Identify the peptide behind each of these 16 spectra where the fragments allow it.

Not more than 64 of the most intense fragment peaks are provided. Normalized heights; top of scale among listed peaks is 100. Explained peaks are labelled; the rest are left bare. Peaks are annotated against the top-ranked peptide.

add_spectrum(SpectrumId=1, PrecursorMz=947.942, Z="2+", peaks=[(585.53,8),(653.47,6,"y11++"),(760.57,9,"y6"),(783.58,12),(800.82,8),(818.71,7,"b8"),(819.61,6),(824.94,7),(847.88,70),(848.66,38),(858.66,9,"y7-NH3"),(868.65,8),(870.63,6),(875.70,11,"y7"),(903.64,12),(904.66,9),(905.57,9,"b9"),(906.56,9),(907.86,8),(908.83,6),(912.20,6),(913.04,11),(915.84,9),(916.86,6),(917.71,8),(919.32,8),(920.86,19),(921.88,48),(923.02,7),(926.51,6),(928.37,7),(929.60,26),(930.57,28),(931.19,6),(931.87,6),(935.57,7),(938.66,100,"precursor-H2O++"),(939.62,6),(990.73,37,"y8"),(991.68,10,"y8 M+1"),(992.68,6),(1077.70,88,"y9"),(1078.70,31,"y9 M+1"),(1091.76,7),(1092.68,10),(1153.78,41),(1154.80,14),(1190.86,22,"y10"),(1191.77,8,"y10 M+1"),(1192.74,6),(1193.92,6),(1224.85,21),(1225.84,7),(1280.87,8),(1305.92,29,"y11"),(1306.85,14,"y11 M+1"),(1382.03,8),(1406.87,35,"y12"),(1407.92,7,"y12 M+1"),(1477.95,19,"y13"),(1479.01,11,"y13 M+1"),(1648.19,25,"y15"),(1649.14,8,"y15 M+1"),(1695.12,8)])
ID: W(+3.99)GGLATDISDDQQDITR
Est. probability: 0.85
Explained intensity: 47% | Bond coverage: 9 of 16 | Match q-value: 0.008 | Measured neutral mass: 1893.869 Da | Residues the ladder does not order: W1-G2, G3-L4, Q12-R17

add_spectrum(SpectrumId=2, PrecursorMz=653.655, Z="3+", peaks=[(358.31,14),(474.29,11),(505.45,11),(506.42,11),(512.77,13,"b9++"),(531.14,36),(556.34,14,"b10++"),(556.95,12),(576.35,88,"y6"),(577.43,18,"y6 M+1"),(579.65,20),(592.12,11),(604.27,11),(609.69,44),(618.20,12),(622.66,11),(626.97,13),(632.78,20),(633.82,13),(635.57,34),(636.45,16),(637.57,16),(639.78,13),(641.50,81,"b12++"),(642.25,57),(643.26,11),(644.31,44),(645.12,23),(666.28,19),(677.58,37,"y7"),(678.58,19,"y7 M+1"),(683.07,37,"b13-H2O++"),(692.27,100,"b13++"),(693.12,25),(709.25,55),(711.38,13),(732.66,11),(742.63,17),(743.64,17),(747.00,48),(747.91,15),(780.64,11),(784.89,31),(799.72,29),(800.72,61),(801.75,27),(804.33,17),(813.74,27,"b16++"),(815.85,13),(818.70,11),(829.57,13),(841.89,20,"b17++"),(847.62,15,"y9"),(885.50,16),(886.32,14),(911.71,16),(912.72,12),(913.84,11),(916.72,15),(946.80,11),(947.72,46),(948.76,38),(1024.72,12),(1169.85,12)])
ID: HIESISEDISGLTGDAGTR as its M+1 isotope
Est. probability: 0.60
Measured neutral mass: 1957.943 Da (M+1 peak)

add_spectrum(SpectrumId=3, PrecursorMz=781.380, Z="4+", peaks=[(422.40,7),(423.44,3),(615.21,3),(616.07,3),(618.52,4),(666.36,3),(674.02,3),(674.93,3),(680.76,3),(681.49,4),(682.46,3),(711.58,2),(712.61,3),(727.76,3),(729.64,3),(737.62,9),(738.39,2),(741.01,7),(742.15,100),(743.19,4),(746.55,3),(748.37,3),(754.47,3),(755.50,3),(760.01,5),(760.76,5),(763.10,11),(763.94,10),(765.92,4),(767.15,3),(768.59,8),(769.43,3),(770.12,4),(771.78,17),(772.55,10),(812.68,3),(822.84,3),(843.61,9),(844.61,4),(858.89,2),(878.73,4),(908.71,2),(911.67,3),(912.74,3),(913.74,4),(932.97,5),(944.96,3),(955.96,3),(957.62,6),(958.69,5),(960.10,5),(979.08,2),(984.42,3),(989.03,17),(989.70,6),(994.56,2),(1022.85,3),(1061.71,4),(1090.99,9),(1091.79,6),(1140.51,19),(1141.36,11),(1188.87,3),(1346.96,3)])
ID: no peptide assigned
Measured neutral mass: 3121.491 Da

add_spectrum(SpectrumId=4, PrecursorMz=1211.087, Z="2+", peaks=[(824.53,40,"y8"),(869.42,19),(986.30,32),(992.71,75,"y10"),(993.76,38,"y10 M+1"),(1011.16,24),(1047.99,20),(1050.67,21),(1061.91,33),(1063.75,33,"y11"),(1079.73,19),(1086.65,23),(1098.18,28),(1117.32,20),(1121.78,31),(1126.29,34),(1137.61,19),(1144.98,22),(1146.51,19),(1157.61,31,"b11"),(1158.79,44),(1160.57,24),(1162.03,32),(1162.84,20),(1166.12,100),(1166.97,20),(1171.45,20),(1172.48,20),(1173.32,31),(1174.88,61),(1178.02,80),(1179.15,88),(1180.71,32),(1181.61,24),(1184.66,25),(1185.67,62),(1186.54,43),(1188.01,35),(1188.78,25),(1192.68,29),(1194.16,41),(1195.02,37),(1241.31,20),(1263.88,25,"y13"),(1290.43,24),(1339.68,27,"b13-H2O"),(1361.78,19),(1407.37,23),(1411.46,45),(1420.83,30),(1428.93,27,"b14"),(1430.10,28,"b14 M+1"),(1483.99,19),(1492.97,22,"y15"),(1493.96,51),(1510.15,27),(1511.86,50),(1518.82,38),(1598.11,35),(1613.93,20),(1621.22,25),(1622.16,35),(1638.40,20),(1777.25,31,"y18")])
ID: GEESIQGVQTQEAAPAPPEEAPGK as its M+1 isotope
Est. probability: 0.50
Measured neutral mass: 2420.159 Da (M+1 peak)

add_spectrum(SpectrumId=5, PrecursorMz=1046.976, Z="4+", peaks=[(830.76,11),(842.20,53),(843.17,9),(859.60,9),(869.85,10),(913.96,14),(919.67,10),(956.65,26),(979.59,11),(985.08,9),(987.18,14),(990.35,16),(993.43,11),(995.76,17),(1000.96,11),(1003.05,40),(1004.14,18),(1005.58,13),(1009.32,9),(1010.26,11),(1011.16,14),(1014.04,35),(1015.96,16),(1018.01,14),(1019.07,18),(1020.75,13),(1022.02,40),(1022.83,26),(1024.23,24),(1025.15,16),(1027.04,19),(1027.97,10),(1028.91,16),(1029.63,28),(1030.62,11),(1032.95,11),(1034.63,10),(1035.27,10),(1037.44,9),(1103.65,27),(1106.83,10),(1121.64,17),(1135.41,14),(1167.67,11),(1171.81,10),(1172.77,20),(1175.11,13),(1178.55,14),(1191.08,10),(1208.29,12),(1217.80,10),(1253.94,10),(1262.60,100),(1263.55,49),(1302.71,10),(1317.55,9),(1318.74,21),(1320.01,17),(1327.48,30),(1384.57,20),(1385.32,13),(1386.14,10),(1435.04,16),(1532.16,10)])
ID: unassigned
Measured neutral mass: 4183.875 Da

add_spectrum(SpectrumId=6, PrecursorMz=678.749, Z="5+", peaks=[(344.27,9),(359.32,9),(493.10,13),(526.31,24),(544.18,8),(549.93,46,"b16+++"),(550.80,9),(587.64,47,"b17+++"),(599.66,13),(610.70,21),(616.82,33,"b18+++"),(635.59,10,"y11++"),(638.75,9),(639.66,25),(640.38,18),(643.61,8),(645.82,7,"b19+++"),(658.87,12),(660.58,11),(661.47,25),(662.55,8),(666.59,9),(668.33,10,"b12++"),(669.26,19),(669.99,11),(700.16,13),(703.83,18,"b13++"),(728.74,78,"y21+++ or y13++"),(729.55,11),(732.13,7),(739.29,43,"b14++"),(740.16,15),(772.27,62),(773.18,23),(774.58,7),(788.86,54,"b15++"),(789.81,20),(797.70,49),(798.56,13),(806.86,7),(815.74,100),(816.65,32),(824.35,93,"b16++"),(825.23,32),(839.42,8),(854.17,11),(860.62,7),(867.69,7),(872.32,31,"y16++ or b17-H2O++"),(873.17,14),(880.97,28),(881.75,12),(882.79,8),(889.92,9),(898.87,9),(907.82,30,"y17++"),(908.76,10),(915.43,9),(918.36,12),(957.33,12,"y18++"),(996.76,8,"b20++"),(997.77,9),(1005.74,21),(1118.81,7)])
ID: LFQPHKPVTTGQ(+0.98)AAVALSSGEASEHIGEELER
Est. probability: 0.40
Other possibilities: LFQ(+0.98)PHKPVTTGQAAVALSSGEASEHIGEELER (0.40); LFQPHKPVTTGQAAVALSSGEASEHIGEELER as its M+1 isotope (0.10)
The 1 Da shift has two readings: isotope or deamidation.
Measured neutral mass: 3388.709 Da

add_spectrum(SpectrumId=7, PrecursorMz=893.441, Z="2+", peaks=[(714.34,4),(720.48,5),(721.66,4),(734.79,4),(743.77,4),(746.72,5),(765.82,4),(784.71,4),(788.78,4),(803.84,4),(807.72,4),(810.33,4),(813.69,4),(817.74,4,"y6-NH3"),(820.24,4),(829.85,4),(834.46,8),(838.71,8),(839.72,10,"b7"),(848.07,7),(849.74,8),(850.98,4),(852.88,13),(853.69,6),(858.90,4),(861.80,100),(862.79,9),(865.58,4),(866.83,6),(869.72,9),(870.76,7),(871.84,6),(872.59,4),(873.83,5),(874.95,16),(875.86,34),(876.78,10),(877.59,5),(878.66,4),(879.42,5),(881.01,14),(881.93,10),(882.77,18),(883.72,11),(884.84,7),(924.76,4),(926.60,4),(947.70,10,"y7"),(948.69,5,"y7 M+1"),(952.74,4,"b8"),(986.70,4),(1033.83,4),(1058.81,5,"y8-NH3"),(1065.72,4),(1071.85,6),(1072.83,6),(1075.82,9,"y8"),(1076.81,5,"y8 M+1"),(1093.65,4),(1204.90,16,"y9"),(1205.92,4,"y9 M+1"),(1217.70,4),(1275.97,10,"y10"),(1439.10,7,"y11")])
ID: M(+15.99)AEYAEQLW(+31.99)DLLKK
Est. probability: 0.35
Measured neutral mass: 1784.867 Da

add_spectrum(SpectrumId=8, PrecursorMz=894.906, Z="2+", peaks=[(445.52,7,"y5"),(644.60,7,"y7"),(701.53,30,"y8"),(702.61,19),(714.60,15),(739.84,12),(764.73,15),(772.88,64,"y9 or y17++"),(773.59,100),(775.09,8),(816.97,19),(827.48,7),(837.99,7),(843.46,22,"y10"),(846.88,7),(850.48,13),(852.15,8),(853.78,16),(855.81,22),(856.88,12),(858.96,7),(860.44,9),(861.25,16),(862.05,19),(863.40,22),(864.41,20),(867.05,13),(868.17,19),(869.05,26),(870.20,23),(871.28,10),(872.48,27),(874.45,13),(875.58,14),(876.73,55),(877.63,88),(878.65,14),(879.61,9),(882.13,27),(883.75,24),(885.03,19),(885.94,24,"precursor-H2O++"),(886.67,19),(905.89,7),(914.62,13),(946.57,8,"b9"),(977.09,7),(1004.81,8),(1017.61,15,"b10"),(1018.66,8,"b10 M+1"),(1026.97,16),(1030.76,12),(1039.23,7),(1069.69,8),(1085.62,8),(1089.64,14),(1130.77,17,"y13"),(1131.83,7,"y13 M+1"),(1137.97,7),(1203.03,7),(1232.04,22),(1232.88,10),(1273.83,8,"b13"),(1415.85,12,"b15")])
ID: EDPSETTEGAAGQAAAGAR
Est. probability: 0.99
Explained intensity: 20% | Bond coverage: 8 of 18 | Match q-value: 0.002 | Measured neutral mass: 1787.797 Da | Residues the ladder does not order: E1-T6, T7-G9, A16-R19

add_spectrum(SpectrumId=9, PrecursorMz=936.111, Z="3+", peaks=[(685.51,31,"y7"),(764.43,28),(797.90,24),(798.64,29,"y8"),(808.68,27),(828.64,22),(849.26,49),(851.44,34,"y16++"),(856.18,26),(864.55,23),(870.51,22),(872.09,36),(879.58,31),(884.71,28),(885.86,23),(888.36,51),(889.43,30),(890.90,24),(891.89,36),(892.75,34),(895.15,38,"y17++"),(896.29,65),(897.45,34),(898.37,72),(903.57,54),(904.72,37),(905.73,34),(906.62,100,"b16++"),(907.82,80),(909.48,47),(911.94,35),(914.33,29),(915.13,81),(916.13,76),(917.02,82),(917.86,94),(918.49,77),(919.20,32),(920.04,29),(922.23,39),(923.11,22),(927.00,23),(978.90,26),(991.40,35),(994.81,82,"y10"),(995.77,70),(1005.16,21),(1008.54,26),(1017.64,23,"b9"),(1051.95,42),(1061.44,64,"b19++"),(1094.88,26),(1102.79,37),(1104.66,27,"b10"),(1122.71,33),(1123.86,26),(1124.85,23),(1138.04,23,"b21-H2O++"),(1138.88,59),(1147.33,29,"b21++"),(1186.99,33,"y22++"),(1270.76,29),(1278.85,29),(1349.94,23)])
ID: TESDRGEELSEDTSQM(+15.99)PVLTAPAIGR as its M+1 isotope
Est. probability: 0.70
Measured neutral mass: 2805.311 Da (M+1 peak)

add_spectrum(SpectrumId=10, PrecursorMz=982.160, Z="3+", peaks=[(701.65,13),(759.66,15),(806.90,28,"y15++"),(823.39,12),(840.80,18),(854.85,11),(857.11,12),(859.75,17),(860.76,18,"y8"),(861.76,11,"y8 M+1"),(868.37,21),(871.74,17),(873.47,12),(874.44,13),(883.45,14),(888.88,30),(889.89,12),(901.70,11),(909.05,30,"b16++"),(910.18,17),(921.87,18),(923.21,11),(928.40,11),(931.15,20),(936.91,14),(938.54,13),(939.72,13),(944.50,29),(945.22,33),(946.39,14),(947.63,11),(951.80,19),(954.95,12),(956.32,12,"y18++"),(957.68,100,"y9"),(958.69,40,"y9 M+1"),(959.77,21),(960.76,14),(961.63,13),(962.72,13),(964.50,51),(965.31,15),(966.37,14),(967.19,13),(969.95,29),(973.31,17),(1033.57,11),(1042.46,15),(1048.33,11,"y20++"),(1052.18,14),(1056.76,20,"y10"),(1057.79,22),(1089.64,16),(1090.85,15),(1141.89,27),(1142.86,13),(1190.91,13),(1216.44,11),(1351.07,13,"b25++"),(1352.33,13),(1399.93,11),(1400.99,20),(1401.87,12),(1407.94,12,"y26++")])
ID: EVQEPEHALEAVLELEAVPEASEEAPK as its M+1 isotope
Est. probability: 0.35
Measured neutral mass: 2943.458 Da (M+1 peak)

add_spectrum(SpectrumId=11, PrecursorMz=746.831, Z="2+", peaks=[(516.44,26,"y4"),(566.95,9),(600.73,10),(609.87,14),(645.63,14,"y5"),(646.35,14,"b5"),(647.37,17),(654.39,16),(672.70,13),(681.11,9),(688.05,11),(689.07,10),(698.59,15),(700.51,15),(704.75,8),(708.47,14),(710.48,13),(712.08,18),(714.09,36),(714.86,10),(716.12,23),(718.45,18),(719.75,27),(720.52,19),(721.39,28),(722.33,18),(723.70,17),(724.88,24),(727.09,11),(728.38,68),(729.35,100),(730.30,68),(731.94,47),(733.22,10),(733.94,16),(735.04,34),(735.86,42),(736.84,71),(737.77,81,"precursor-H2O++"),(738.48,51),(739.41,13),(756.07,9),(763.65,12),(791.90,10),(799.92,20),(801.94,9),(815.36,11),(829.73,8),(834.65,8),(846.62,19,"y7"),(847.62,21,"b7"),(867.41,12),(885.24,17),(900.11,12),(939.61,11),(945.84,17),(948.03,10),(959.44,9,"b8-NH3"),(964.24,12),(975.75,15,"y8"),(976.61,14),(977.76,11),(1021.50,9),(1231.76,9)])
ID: WSDQESNENLNR as its M+1 isotope
Est. probability: 0.95
Explained intensity: 15% | Bond coverage: 4 of 11 | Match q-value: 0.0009 | Measured neutral mass: 1491.647 Da (M+1 peak) | Residues the ladder does not order: W1-Q4, S6-N7, N9-R12

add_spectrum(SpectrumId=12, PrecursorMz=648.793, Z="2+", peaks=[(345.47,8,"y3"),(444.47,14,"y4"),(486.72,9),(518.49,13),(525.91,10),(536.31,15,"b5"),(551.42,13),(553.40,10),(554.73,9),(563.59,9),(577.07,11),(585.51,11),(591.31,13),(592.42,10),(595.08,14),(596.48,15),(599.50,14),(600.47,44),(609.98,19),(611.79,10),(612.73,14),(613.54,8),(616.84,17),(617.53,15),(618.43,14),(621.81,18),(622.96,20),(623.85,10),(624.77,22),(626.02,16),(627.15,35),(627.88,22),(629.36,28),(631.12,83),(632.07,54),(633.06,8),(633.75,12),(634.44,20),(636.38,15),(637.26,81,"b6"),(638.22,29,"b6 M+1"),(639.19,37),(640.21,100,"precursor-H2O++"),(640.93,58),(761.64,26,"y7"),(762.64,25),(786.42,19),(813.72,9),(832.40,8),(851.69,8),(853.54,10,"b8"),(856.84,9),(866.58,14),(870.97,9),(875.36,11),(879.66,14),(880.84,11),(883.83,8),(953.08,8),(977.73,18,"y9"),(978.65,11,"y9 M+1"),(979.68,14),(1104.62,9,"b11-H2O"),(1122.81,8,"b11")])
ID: N(+0.98)GM(+15.99)SETTDVAVR
Est. probability: 0.90
Explained intensity: 26% | Bond coverage: 6 of 11 | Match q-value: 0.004 | Measured neutral mass: 1295.571 Da | Residues the ladder does not order: N1-M3, S4-E5, T7-D8, A10-V11

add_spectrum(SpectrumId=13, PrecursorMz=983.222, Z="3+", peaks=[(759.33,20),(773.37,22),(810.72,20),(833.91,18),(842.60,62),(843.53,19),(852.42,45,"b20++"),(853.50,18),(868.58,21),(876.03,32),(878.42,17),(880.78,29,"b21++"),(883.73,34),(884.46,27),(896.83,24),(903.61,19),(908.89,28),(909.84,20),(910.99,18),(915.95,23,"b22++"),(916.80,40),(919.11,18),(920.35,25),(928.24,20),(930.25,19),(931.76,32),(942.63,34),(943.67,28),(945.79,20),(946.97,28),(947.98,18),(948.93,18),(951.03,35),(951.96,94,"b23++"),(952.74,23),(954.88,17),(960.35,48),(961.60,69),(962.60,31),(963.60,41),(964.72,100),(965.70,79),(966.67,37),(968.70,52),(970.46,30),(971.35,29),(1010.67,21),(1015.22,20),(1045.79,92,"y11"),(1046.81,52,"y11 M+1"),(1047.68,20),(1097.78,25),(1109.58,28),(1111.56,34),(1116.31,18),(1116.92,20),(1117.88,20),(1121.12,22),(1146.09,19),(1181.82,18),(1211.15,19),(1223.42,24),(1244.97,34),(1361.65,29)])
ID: AKPVAAPVAAAATAIAAGVTGAAPAGILGSTTTK as its M+1 isotope
Est. probability: 0.30
Measured neutral mass: 2946.644 Da (M+1 peak)

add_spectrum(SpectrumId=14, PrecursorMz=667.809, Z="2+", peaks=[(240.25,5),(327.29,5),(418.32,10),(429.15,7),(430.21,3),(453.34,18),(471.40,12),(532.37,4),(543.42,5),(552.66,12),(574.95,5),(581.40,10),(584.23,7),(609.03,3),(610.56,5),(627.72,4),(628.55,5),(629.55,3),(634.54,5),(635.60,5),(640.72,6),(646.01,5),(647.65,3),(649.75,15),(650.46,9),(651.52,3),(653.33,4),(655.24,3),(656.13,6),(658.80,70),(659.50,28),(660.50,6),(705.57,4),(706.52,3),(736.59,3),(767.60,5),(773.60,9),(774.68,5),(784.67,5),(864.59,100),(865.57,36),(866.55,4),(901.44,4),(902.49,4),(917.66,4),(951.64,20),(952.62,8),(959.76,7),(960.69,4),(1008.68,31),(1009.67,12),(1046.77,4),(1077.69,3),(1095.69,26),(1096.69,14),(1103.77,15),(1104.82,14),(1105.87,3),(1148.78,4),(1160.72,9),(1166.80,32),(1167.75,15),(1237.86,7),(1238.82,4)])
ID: no confident match
Measured neutral mass: 1333.603 Da

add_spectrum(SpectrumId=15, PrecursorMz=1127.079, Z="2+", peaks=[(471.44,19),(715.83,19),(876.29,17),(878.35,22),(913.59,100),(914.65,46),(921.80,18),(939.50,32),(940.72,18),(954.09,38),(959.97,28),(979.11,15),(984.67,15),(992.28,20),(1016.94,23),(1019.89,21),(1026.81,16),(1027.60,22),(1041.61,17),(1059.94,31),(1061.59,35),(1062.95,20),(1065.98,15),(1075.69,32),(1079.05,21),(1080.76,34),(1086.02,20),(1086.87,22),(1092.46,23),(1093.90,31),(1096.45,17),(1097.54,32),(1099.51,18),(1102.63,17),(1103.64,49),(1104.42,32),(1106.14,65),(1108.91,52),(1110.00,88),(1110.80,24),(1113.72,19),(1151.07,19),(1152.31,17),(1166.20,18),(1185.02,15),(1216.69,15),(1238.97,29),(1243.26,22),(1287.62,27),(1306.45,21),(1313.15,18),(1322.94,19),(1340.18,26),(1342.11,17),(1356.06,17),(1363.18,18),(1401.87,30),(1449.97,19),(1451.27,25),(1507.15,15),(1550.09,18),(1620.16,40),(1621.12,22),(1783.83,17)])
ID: not identified
Measured neutral mass: 2252.143 Da

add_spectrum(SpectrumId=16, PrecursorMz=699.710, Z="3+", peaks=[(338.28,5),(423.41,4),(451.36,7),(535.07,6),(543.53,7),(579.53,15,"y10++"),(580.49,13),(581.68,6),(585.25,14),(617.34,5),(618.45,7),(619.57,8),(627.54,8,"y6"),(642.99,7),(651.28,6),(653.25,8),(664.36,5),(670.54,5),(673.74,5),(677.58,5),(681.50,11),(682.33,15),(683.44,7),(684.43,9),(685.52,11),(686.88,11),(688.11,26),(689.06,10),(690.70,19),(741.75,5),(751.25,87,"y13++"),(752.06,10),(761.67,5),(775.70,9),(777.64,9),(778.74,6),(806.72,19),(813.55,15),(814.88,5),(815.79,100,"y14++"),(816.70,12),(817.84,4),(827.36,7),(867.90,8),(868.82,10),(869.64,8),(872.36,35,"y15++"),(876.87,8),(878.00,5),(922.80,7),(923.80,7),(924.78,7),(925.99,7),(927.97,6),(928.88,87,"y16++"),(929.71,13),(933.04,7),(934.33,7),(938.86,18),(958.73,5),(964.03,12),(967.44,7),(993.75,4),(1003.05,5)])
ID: QILIEPVFAQW(+31.99)IQSAHGK
Est. probability: 0.80
Measured neutral mass: 2096.108 Da

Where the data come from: The biological source of the sample is Selaginella moellendorffii. The protease used was trypsin. Acquisition instrument: Orbitrap Fusion Lumos. MS2 resolution: low (0.5 m/z tolerance).